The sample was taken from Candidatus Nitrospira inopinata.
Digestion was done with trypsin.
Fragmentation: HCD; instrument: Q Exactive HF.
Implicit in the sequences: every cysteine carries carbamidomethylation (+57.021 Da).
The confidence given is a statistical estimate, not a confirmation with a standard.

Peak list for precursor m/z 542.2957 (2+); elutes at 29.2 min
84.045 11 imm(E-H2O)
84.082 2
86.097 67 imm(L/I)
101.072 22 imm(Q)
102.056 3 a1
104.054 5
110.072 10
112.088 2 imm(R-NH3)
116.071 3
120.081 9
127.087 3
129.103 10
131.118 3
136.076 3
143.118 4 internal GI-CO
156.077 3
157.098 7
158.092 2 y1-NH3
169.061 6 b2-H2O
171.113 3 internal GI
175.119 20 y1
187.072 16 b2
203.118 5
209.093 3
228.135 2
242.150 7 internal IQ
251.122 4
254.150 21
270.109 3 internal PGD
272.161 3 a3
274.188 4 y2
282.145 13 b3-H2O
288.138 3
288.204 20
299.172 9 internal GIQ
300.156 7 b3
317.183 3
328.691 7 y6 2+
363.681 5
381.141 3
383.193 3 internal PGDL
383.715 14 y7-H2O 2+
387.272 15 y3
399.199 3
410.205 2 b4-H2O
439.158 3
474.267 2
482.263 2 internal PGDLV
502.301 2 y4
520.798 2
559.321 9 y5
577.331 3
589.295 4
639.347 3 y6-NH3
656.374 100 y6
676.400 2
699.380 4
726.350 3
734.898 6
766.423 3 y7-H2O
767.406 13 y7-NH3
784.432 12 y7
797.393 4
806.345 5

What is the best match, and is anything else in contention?
EGIQPGDLVR
Probability correct: 0.99
Could also be: none close

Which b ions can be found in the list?
b2 and b3.